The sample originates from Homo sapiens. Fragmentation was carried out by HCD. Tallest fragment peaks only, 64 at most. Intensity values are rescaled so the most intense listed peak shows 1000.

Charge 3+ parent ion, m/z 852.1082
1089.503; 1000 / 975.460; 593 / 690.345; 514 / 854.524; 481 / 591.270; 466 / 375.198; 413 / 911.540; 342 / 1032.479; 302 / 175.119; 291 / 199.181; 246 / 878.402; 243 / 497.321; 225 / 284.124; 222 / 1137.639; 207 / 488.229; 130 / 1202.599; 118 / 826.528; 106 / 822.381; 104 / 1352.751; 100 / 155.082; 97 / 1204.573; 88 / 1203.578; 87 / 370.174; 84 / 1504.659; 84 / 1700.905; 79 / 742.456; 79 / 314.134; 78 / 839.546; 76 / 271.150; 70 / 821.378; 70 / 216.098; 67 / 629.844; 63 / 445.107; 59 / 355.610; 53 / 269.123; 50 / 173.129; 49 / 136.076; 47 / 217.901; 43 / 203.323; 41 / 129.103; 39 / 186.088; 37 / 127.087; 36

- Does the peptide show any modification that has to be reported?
  Negative.

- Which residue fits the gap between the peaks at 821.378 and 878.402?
  Taking the difference yields 57.024, in agreement with glycine (G), residue mass 57.021.

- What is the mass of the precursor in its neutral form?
  2553.303 Da, where the mass equals 3 times (m/z − 1.00728).

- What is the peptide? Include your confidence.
  IINRPFLGPESQLGGPGMVTDAER 0.99

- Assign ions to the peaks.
  127.087 int. GP-CO, 155.082 int. GP, 175.119 y1, 199.181 a2, 216.098 int. SQ, 269.123 int. GGPG, 271.150 int. NR, 284.124 int. GPE, 314.134 int. PES, 375.198 y3, 488.229 y9++, 497.321 b4, 591.270 y5, 690.345 y6, 821.378 y7, 822.381 y16++, 826.528 a7, 854.524 b7, 878.402 y8, 911.540 b8, 975.460 y9, 1032.479 y10, 1089.503 y11, 1137.639 b10, 1202.599 y12, 1352.751 b12

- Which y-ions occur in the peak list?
  y1, y3, y5, y6, y7, y8, y9, y10, y11, y12 and y16.